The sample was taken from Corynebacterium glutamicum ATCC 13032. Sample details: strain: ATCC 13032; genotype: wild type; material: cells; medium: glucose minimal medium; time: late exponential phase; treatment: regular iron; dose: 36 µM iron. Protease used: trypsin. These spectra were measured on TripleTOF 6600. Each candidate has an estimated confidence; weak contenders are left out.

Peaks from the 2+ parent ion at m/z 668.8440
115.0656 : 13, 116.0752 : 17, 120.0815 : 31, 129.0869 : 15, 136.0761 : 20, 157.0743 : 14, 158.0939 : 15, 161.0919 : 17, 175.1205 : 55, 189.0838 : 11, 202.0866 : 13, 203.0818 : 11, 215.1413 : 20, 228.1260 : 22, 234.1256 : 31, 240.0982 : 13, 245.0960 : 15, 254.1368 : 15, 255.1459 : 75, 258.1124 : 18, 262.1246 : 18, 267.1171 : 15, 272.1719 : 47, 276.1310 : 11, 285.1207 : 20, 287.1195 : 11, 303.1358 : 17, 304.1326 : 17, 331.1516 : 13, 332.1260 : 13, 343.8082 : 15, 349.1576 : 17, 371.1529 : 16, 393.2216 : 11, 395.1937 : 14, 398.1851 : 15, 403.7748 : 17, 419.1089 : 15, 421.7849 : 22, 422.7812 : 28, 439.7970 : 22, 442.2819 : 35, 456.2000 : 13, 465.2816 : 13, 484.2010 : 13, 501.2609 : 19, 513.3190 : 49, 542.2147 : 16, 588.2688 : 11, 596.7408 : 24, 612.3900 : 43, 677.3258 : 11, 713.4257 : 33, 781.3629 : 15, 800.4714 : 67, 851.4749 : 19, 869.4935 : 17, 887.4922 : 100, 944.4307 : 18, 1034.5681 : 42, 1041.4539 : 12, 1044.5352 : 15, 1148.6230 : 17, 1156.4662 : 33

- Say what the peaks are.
  175.12,y1
272.17,y2
442.28,y4
513.32,y5
612.39,y6
713.43,y7
800.47,y8
887.49,y9
1034.57,y10
1148.62,y11
189.08,b2
303.14,b3
158.09,y1-NH3
255.15,y2-NH3
869.49,y9-H2O
285.12,b3-H2O
161.09,a2
120.08,F immonium

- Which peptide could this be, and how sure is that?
  * TSNFSSTVAGLPR	99%

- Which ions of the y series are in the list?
  y1, y2, y4, y5, y6, y7, y8, y9, y10 and y11.

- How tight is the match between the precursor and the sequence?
  The calculated m/z comes out at 668.8464, for an error of -3.6 ppm.

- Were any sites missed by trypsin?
  No, none.

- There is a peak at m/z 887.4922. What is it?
  m/z 887.4922 is due to y9, that is, the last 9 residues (SSTVAGLPR), charge 1+.